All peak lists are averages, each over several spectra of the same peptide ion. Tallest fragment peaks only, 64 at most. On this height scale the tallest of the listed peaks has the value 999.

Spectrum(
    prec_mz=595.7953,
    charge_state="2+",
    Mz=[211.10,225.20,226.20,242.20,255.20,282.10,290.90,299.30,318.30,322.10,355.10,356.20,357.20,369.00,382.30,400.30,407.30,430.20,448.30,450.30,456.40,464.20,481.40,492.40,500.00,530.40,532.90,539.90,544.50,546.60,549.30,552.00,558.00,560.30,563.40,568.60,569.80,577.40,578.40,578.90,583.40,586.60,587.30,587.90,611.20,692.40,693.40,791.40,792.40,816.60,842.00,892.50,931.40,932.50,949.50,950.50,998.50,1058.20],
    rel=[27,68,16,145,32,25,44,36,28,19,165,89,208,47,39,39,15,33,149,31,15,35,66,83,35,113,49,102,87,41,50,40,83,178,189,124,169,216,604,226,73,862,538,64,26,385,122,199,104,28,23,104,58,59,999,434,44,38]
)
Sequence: LQGTVEDC[Carbamidomethyl]LR
Estimated confidence: confident, 99%
Next best: nothing close
Molecular formula: C48H83N15O18S; Organism: Schizosaccharomyces pombe; Residues the ladder does not order: L1-Q2, C8-R10
What each peak is: 225.20 is b2-17, 242.20 is b2, 282.10 is b3-17, 299.30 is b3, 382.30 is b4-18, 400.30 is b4, 430.20 is y3-18, 448.30 is y3, 481.40 is b5-18, 530.40 is y9-18^2, 563.40 is y4, 586.60 is prec-18^2, 692.40 is y5, 693.40 is y5+i, 791.40 is y6, 792.40 is y6+i, 892.50 is y7, 931.40 is y8-18, 932.50 is y8-17, 949.50 is y8, 950.50 is y8+i, 998.50 is b9-18

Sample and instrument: Sample source (organism): Schizosaccharomyces pombe. Fragmentation was carried out by CID. Fragment masses are of low resolution, good to about 0.5 m/z.